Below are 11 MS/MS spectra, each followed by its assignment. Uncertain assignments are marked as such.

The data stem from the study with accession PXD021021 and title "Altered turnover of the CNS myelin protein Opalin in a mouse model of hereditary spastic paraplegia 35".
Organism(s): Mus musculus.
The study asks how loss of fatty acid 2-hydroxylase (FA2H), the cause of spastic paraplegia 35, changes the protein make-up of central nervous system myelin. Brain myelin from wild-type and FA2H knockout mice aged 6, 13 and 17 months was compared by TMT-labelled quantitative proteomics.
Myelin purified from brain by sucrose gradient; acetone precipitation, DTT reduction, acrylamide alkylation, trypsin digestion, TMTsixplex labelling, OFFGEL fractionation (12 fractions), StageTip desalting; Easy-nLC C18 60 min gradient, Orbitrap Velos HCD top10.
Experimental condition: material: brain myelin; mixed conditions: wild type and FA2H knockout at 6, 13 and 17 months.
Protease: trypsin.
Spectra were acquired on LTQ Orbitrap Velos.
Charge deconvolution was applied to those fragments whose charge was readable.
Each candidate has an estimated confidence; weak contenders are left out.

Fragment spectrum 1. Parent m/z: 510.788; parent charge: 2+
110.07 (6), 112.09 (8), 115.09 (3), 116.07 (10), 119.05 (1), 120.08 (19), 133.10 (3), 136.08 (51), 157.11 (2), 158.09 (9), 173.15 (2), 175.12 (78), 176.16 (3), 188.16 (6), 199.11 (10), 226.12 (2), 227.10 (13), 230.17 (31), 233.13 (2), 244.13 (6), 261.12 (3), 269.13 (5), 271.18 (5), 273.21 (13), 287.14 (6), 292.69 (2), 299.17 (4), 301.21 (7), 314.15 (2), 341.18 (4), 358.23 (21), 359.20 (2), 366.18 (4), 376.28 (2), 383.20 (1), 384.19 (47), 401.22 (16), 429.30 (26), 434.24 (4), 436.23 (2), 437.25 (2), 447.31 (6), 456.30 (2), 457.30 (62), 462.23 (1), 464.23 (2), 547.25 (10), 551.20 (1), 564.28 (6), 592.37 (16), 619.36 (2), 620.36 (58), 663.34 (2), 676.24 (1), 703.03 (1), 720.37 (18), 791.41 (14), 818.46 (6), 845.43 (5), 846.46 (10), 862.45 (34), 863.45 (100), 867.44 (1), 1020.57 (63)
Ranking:
1. [TMT6plex]-AGVYPER, 45%
2. other, 55%
Ions assigned:
y1	175.12
p	1020.57
b3	457.30
b4	620.36
imm. Y	136.08
y3-NH3	384.19
tag ion	230.17
a3	429.30
b2	358.23
y6	720.37
a4	592.37
y3	401.22
a1	273.21
PE internal	227.10
b6	846.46
y4-NH3	547.25
PE-CO internal	199.11
y1-NH3	158.09
imm. R-NH3	112.09
b1	301.21
y4	564.28
a6	818.46
y2-NH3	287.14
YP internal	261.12
y1-H2O	157.11
YP-CO internal	233.13
y3-H2O	383.20

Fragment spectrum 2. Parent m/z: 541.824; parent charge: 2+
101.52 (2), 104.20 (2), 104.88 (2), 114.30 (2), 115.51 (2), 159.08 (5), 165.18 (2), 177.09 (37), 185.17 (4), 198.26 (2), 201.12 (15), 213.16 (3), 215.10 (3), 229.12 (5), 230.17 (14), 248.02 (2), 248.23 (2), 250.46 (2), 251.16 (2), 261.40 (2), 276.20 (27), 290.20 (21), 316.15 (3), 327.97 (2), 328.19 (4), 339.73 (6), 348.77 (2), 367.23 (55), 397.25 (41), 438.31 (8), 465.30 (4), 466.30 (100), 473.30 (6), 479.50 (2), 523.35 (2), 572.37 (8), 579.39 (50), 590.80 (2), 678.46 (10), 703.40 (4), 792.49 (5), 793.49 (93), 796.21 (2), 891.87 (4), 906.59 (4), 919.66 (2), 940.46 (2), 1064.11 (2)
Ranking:
1. [TMT6plex]-HVIVDLSA, 70%
2. other, 30%
Ions assigned:
b2	466.30
b5	793.49
b1	367.23
b3	579.39
b5 2+	397.25
y2	177.09
LS internal	201.12
tag ion	230.17
b4	678.46
a2	438.31
b4 2+	339.73
y2-H2O	159.08
DL internal	229.12
VI-CO internal	185.17
IVD internal	328.19
VD internal	215.10
VI internal	213.16
DLS internal	316.15

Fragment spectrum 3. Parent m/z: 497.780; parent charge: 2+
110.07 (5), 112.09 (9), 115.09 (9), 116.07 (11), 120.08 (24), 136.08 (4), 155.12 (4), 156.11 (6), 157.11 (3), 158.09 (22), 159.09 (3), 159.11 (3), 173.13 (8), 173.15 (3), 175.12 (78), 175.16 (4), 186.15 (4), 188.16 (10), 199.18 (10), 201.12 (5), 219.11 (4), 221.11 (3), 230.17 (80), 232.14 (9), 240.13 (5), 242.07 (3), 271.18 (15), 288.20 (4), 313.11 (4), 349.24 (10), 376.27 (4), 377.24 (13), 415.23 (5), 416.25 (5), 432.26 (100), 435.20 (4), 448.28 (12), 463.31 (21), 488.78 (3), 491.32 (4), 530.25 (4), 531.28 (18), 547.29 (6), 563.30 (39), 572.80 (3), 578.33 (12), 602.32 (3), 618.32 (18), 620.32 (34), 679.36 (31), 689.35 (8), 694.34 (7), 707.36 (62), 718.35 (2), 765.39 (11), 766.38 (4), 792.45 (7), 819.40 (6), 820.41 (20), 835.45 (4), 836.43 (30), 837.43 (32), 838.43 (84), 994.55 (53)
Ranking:
1. [TMT6plex]-FADGSIR, 85%
2. other, 15%
Theoretical neutral mass: 993.5446 Da
Ions assigned:
y4	432.26
tag ion	230.17
y1	175.12
b5	707.36
p	994.55
b3	563.30
b4	620.32
a5	679.36
imm. F	120.08
y1-NH3	158.09
y6	618.32
y2-NH3	271.18
b1	377.24
b2	448.28
a1	349.24
imm. R-NH3	112.09
b5-H2O	689.35
SI-CO internal	173.13
y5	547.29
y4-NH3	415.23
SI internal	201.12
y2	288.20
y5-NH3	530.25
p-H2O 2+	488.78
y1-H2O	157.11
b4-H2O	602.32

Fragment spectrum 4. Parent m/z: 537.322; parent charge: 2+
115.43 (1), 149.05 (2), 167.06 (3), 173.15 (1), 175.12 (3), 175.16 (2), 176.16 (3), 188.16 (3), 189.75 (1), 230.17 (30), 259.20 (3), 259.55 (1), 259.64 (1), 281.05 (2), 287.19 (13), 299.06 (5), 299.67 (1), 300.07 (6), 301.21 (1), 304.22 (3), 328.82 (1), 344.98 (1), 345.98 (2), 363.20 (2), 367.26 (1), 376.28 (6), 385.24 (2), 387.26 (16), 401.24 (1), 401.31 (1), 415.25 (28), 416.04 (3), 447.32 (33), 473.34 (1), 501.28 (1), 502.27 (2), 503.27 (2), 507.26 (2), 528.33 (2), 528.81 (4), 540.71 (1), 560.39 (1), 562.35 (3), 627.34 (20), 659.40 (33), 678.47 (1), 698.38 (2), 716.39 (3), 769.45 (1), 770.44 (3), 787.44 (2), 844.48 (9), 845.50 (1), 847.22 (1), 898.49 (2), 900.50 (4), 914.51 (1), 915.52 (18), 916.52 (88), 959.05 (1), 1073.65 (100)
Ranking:
1. [TMT6plex]-GAGPDAK[TMT6plex], 55%
2. other, 45%
Ions assigned:
p	1073.65
y2	447.32
y4	659.40
tag ion	230.17
b3	415.25
b5	627.34
a3	387.26
b1	287.19
y1	376.28
p-NH3 2+	528.81
a1	259.20
y3	562.35
b6	698.38
p-H2O 2+	528.33
y6-H2O	769.45

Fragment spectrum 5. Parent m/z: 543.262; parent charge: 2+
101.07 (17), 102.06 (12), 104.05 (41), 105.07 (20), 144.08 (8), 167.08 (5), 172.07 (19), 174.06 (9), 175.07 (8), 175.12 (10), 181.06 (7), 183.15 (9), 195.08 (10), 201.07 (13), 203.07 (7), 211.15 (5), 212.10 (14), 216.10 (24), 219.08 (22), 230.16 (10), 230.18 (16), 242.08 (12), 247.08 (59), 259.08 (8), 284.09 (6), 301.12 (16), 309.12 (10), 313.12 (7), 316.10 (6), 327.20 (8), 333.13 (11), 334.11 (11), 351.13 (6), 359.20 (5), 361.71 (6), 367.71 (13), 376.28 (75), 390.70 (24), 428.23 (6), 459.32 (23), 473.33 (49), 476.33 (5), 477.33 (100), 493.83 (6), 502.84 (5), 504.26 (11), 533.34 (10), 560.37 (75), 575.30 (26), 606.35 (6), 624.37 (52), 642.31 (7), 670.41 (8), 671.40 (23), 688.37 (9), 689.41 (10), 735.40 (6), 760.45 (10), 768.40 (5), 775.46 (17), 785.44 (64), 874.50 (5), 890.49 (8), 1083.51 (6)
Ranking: unknown

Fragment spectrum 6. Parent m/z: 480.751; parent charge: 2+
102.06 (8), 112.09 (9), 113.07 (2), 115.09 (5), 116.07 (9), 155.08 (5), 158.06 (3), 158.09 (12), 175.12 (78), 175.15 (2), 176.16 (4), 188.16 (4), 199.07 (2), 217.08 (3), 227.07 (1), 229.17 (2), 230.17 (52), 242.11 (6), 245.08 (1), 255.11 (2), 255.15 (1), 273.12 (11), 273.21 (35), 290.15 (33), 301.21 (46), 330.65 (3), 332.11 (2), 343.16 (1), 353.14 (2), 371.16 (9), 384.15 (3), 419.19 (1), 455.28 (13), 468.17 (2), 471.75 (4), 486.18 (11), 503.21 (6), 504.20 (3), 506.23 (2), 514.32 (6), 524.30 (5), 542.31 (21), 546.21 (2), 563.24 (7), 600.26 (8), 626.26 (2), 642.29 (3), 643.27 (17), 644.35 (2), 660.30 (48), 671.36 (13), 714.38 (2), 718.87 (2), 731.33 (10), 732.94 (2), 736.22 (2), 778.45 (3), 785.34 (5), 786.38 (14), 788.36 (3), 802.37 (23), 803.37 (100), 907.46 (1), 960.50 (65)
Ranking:
1. [TMT6plex]-APGSEDR, 85%
2. other, 15%
Theoretical neutral mass: 959.4875 Da
Ions assigned:
y1	175.12
p	960.50
tag ion	230.17
y6	660.30
b1	301.21
a1	273.21
y2	290.15
b4	542.31
y6-NH3	643.27
b6	786.38
b5	671.36
b3	455.28
y1-NH3	158.09
PGSED internal	486.18
y2-NH3	273.12
imm. R-NH3	112.09
PGSE internal	371.16
imm. E	102.06
y5	563.24
a4	514.32
PGS internal	242.11
PG internal	155.08
b4-H2O	524.30
p-H2O 2+	471.75
y6 2+	330.65
y6-H2O	642.29
SE internal	217.08
SED internal	332.11
SE-H2O internal	199.07
y5-NH3	546.21
y3	419.19
ED internal	245.08
ED-H2O internal	227.07

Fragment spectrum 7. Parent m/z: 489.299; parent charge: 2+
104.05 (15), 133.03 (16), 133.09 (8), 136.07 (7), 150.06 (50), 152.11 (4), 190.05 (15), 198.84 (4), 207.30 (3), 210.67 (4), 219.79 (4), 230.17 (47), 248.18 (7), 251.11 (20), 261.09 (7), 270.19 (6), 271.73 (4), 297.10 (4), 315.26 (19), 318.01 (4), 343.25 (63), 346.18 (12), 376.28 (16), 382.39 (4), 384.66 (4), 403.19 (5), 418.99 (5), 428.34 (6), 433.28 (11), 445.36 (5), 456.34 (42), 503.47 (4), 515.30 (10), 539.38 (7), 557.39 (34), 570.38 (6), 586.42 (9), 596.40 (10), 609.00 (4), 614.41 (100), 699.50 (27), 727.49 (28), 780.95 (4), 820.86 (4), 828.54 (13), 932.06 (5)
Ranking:
1. [TMT6plex]-LITGLTM, 40%
2. [TMT6plex]-LLTGLTM, 40%
3. other, 20%
Mass alone cannot separate the I and L versions.
Ions assigned for the leading candidate:
b4	614.41
b1	343.25
y1	150.06
tag ion	230.17
b2	456.34
b3	557.39
b5	727.49
a5	699.50
y2	251.11
a1	315.26
imm. M	104.05
b6	828.54
y3-H2O	346.18
b4-H2O	596.40
a4	586.42
b3-H2O	539.38
a2	428.34

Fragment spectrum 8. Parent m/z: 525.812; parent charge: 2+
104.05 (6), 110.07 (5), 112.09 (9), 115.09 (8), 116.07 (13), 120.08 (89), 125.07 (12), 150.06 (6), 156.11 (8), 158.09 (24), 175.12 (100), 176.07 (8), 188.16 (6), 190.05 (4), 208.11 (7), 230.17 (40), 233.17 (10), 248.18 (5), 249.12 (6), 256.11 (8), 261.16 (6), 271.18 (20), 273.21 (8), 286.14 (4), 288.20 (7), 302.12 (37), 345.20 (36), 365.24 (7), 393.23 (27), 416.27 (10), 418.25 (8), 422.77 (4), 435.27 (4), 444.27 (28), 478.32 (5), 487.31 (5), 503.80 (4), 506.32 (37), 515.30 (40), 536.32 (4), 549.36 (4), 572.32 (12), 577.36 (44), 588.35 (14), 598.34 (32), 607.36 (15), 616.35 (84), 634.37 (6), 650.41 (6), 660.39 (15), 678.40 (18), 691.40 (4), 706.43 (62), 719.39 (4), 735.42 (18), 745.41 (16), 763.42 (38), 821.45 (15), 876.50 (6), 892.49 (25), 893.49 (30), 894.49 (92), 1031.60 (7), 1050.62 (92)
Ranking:
1. [TMT6plex]-DVATFLR, 85%
2. other, 15%
Theoretical neutral mass: 1049.6072 Da
Ions assigned:
y1	175.12
p	1050.62
imm. F	120.08
b4	616.35
y6	706.43
b3	515.30
tag ion	230.17
b5	763.42
b1	345.20
b4-H2O	598.34
b2	444.27
y1-NH3	158.09
y2-NH3	271.18
a5	735.42
b5-H2O	745.41
y5	607.36
a4	588.35
FL-CO internal	233.17
a2	416.27
imm. R-NH3	112.09
y3-NH3	418.25
y2	288.20
b6	876.50
TF internal	249.12
FL internal	261.16
a3	487.31
y3	435.27
y4	536.32

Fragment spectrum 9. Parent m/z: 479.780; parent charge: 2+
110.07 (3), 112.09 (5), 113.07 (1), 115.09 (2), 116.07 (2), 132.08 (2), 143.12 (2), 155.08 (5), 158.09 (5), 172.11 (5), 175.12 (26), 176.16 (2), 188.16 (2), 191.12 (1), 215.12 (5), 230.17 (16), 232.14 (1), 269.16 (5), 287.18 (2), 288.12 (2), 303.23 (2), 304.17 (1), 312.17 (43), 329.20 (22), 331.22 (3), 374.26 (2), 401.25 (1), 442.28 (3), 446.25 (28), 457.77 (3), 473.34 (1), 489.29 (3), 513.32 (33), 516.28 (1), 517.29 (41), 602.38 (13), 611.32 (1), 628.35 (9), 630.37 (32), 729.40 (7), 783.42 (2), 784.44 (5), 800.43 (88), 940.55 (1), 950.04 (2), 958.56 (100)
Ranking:
1. [TMT6plex]-TDAIPGR, 90%
Theoretical neutral mass: 957.5446 Da
Ions assigned:
p	958.56
y3-NH3	312.17
b3	517.29
y5	513.32
b4	630.37
b2	446.25
y1	175.12
y3	329.20
tag ion	230.17
a4	602.38
y6	628.35
y2-NH3	215.12
b6	784.44
y1-NH3	158.09
imm. R-NH3	112.09
PG internal	155.08
b1	331.22
a3	489.29
y4	442.28
a1	303.23
y6-NH3	611.32
y2	232.14

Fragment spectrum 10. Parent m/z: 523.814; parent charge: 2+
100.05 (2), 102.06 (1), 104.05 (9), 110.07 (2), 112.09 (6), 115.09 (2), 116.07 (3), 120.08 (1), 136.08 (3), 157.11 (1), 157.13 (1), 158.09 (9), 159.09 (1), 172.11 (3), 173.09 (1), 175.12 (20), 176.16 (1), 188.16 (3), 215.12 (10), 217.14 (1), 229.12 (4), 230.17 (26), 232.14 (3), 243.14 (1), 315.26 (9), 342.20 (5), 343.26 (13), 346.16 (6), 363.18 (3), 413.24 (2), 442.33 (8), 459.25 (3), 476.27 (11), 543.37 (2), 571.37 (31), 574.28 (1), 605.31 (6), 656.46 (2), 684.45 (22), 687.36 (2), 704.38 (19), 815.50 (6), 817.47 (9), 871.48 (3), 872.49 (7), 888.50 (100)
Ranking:
1. [TMT6plex]-IVELMGR, 90%
Theoretical neutral mass: 1045.6157 Da
Ions assigned:
b3	571.37
tag ion	230.17
b4	684.45
y1	175.12
y6	704.38
b1	343.26
y4	476.27
y2-NH3	215.12
a1	315.26
y1-NH3	158.09
imm. M	104.05
b2	442.33
y3-NH3	346.16
y5	605.31
imm. R-NH3	112.09
b5	815.50
VEL internal	342.20
VE internal	229.12
y2	232.14
y4-NH3	459.25
y3	363.18
a3	543.37
a4	656.46
y6-NH3	687.36
imm. E	102.06
EL internal	243.14
y1-H2O	157.11

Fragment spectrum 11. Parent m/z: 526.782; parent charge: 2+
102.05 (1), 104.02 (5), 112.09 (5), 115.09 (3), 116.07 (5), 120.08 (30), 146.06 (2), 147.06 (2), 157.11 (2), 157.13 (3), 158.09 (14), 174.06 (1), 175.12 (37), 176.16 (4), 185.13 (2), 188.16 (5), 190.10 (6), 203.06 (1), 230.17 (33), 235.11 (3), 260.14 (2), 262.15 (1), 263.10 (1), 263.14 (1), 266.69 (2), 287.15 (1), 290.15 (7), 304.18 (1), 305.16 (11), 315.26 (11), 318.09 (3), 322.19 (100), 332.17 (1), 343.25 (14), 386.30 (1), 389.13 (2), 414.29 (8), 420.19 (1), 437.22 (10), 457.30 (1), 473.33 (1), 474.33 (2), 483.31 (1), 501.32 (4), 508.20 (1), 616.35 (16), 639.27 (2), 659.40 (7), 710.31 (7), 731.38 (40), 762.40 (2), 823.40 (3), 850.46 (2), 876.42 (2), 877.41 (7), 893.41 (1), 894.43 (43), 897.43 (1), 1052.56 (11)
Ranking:
1. [TMT6plex]-LASDDFR, 80%
2. other, 20%
Ions assigned:
y2	322.19
b5	731.38
y1	175.12
tag ion	230.17
imm. F	120.08
b4	616.35
b1	343.25
y1-NH3	158.09
y2-NH3	305.16
a1	315.26
p	1052.56
y3	437.22
b2	414.29
y6	710.31
imm. R-NH3	112.09
b3	501.32
SDD internal	318.09
DF-CO internal	235.11
ASDD internal	389.13
y1-H2O	157.11
y5	639.27
a2	386.30
y3-NH3	420.19
a3	473.33
y2-H2O	304.18
SD internal	203.06
DF internal	263.10